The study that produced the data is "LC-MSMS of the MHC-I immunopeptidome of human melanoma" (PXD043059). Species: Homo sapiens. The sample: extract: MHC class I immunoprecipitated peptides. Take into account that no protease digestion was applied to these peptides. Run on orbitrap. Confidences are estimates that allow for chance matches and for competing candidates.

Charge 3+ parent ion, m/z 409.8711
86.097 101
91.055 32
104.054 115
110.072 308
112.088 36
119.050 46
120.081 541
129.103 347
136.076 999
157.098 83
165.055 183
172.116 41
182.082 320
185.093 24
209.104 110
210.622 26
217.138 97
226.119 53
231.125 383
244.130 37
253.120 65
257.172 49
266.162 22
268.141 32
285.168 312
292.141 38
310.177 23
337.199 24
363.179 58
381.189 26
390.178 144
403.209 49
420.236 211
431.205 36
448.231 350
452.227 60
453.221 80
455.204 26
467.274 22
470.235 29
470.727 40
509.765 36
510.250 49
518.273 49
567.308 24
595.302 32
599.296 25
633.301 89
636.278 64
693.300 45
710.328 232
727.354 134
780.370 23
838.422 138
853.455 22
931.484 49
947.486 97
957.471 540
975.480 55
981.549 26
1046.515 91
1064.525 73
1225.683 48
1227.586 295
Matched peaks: {"imm(H)": 110.072, "imm(R-17)": 112.088, "imm(F)": 120.081, "imm(Y)": 136.076, "y1": 182.082, "HA internal": 209.104, "DK internal": 244.130, "y2": 253.120, "a2": 257.172, "KH internal": 266.162, "b2-17": 268.141, "b2": 285.168, "KHA internal": 337.199, "DKH internal": 381.189, "y3": 390.178, "a3": 420.236, "b3-17": 431.205, "b3": 448.231, "DKHA internal": 452.227, "y4": 518.273, "a4": 567.308, "b4": 595.302, "y5": 633.301, "b5-17": 693.300, "b5": 710.328, "y6": 780.370, "b6": 838.422, "a7": 947.486, "b7-18": 957.471, "b7": 975.480, "b8": 1046.515}
Candidates, best first: {"RQYFDKHAY": "near certain, 99%"}
Modified residues: none
Elemental formula: C57H78N16O15
Calculated mass: 1226.5833 Da
Precursor mass error: +6.7 ppm
Explained intensity: 65%
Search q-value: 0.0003
Protein: Single-minded homolog 1 (SIM1, P81133)
Residues: 703-711
Order not shown by the fragments: R1-Q2